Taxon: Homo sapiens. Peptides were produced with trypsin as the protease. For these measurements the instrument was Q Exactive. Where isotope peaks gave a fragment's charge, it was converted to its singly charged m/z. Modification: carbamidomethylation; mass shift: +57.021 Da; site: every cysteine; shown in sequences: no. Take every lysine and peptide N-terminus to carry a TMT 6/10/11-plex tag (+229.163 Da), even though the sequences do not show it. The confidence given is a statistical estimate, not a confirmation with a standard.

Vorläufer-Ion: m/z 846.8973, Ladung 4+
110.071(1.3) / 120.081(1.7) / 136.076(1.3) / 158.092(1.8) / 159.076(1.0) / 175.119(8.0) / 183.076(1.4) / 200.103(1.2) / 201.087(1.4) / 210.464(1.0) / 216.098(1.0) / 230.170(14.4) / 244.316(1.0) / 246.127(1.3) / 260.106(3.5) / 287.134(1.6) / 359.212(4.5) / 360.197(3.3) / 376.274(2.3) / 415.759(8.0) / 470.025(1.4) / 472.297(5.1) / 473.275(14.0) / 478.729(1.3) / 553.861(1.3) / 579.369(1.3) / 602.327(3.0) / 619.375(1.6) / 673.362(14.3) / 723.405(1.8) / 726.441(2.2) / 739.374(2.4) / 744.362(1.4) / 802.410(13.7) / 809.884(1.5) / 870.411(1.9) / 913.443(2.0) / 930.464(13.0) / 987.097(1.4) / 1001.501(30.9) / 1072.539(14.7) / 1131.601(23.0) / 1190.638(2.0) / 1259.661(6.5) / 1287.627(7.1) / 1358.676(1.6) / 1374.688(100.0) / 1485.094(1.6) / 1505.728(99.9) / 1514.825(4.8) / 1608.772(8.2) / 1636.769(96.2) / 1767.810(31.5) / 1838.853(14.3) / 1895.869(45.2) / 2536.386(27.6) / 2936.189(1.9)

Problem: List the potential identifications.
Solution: KQDDADQDMMMAGMASQAAQEAEINAR (prob. 99%)

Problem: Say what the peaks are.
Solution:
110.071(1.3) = unknown / 120.081(1.7) = unknown / 136.076(1.3) = unknown / 158.092(1.8) = y1-NH3 / 159.076(1.0) = internal AS / 175.119(8.0) = y1 / 183.076(1.4) = internal EA-H2O / 200.103(1.2) = internal QA / 201.087(1.4) = internal EA / 210.464(1.0) = unknown / 216.098(1.0) = internal SQ / 230.170(14.4) = cleaved tag / 244.316(1.0) = unknown / 246.127(1.3) = unknown / 260.106(3.5) = internal MAG / 287.134(1.6) = internal ASQ / 359.212(4.5) = unknown / 360.197(3.3) = y3 / 376.274(2.3) = unknown / 415.759(8.0) = b3(2+) / 470.025(1.4) = unknown / 472.297(5.1) = unknown / 473.275(14.0) = unknown / 478.729(1.3) = unknown / 553.861(1.3) = unknown / 579.369(1.3) = unknown / 602.327(3.0) = y5 / 619.375(1.6) = unknown / 673.362(14.3) = y6 / 723.405(1.8) = unknown / 726.441(2.2) = unknown / 739.374(2.4) = unknown / 744.362(1.4) = b9-H2O(2+) / 802.410(13.7) = y7 / 809.884(1.5) = b10-H2O(2+) / 870.411(1.9) = unknown / 913.443(2.0) = y8-NH3 / 930.464(13.0) = y8 / 987.097(1.4) = unknown / 1001.501(30.9) = y9 / 1072.539(14.7) = y10 / 1131.601(23.0) = b6 / 1190.638(2.0) = unknown / 1259.661(6.5) = b7 / 1287.627(7.1) = y12 / 1358.676(1.6) = y13 / 1374.688(100.0) = b8 / 1485.094(1.6) = unknown / 1505.728(99.9) = b9 / 1514.825(4.8) = unknown / 1608.772(8.2) = a10 / 1636.769(96.2) = b10 / 1767.810(31.5) = b11 / 1838.853(14.3) = b12 / 1895.869(45.2) = b13 / 2536.386(27.6) = unknown / 2936.189(1.9) = unknown

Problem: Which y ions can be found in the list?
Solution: y1, y3, y5, y6, y7, y8, y9, y10, y12 and y13.

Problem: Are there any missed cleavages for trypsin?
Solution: 1 skipped, after K1.

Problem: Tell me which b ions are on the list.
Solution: b3, b6, b7, b8, b9, b10, b11, b12 and b13.

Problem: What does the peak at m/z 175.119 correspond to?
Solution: m/z 175.119 = y1; the last residue (R), charge 1+.